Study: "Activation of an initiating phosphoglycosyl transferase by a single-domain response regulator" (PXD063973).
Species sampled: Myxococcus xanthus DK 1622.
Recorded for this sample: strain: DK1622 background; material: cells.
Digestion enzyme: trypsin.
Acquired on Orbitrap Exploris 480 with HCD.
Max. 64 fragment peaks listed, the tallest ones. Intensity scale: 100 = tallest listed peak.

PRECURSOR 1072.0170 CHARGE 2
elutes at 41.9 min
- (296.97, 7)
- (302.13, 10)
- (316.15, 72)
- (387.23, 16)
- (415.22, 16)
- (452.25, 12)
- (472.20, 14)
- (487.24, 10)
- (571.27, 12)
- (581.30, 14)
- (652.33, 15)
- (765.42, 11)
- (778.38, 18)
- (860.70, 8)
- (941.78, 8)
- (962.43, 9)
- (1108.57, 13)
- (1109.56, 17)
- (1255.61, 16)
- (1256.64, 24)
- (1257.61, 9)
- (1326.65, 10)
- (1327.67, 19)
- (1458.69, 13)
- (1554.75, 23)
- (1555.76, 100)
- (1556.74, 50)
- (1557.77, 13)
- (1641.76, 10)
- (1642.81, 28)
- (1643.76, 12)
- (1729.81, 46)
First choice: TVDVSSPMAFDEVLAETFGK
Match confidence: firm
Explained intensity: 36%; Protein match: Polyketide synthase type I (MXAN_4526, Q1D3S9); Precursor neutral mass: 2142.019 Da
Peak labels:
ion	m/z
DVS internal	302.13
b3	316.15
b4	415.22
y4	452.25
b6-H2O	571.27
y5	581.30
y6	652.33
y7	765.42
y10	1108.57
y11	1255.61
y12	1326.65
y14	1554.75
y15	1641.76